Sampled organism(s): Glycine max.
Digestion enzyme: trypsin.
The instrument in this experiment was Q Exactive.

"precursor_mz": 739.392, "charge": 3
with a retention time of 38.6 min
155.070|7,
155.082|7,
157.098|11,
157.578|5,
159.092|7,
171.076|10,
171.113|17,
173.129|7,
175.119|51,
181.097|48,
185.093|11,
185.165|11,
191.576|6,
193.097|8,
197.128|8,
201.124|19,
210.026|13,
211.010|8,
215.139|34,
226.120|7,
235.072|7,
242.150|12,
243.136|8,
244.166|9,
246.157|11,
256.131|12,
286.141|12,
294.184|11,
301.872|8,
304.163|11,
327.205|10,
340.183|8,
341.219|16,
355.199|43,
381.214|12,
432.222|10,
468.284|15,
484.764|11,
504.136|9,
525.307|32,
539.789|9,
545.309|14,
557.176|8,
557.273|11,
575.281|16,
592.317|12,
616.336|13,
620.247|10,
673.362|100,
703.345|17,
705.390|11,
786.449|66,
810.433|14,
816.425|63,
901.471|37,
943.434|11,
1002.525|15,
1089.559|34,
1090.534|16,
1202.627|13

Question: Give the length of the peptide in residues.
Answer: A total of 21 residues.

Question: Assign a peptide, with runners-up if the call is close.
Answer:
#1 IPSAVGYQPTLSTDLGALQER	very strong, 98%

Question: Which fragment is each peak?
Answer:
y1 +R 175.12
y2 +E 304.16
y3 +Q 432.22
y4 +L 545.31
y5 +A 616.34
y6 +G 673.36
y7 +L 786.45
y8 +D 901.47
y9 +T 1002.53
y10 +S 1089.56
y11 +L 1202.63
b5 468.28
b6 +G 525.31
b8 +YQ 816.43
internal VG 157.10
internal AV 171.11
internal LS-CO 173.13
internal PS 185.09
internal TL-H2O 197.13
internal LS 201.12
internal TL 215.14
internal QP 226.12
internal LQ 242.15
internal PSA 256.13
internal DLG 286.14
internal PSAV 355.20
internal PSAVGY 575.28